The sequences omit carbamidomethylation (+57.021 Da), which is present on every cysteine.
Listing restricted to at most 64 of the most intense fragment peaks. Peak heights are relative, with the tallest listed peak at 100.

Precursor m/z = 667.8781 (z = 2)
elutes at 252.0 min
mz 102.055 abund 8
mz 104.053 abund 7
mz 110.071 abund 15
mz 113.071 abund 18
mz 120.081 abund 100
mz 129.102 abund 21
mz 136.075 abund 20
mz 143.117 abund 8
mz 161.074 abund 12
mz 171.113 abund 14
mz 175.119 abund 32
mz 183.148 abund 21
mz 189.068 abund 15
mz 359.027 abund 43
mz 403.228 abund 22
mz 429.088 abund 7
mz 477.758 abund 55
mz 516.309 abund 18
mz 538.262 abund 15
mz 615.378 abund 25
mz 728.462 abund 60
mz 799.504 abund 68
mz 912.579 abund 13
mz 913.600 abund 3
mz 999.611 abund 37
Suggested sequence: GMFSLALVLVER 99%
Precursor mass error: -0.9 ppm | Cleavages seen: 9 of 11 | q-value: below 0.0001 | Source protein: Sel1 repeat family protein (PP_0863, Q88PI7) | Residues: 186-197 | Species: Pseudomonas putida | Neutral mass: 1333.742 Da | Order not fixed by the main ion series: G1-M2, V10-E11
What each peak is: immonium E (102.06) | immonium M (104.05) | immonium F (120.08) | a2 (161.07) | y1 (175.12) | b2 (189.07) | y3 (403.23) | y4 (516.31) | y5 (615.38) | y6 (728.46) | y7 (799.50) | y8 (912.58) | y9 (999.61)

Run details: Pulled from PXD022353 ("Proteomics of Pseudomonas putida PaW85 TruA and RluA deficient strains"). The sample derives from Pseudomonas putida KT2440. The peptides come from proteins digested with trypsin. The instrument used was LTQ Orbitrap XL.